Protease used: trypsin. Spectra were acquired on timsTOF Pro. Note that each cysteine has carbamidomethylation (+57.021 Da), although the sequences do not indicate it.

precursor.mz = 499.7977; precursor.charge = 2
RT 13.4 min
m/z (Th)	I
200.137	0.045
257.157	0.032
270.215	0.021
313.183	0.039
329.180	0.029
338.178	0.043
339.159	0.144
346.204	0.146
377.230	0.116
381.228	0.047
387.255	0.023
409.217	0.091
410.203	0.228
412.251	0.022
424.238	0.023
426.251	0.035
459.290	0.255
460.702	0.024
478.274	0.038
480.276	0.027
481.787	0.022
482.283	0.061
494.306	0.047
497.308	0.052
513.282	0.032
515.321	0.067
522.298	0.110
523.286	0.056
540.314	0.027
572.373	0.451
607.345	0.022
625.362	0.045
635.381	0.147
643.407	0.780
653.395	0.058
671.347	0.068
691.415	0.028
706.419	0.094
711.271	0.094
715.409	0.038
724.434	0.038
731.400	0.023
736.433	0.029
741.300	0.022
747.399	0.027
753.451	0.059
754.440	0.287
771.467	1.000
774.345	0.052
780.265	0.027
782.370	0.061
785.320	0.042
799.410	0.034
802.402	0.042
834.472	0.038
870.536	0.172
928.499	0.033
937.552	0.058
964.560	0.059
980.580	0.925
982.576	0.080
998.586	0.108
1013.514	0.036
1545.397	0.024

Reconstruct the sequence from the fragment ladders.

For precursor m/z 499.7977 and charge 2+: neutral mass 997.581 Da.

In the y series, reading runs from the C-terminus and begins at water plus a proton (19.018):
y 346.204: +327.186 = a gap that this step does not resolve
y 459.290: +113.086 = L/I
y 572.373: +113.083 = L/I
y 643.407: +71.034 = A
y 771.467: +128.060 = Q
y 870.536: +99.069 = V
Gap from the last y ion to MH+: 128.05 = Q

Starting from a proton (1.007), the b series reads from the N-terminus:
b 540.314: +539.307 = a gap that this step does not resolve
b 653.395: +113.081 = L/I
b 724.434: +71.039 = A
MH+ - H2O - last b ion: 256.14 = a gap (could be K + Q, in either order)

Result: QVQALLA[256.14], incomplete where a mass is shown. Any L could be I.

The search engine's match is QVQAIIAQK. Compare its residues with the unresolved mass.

256.14 Da is QK, whose residues add up to 256.154.
Whole peptide: calculated 997.592 Da, measured 997.581.

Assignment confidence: very strong
Fragment matches:
200.14 a(2)
257.16 y(2)-18
313.18 internal QAI
329.18 y(3)-17
338.18 b(3)-18
346.20 y(3)
409.22 b(4)-18
410.20 b(4)-17
412.25 internal VQAI
459.29 y(4)
522.30 b(5)-18
523.29 b(5)-17
540.31 b(5)
572.37 y(5)
635.38 b(6)-18
643.41 y(6)
653.40 b(6)
706.42 b(7)-18
724.43 b(7)
754.44 y(7)-17
771.47 y(7)
834.47 b(8)-18
870.54 y(8)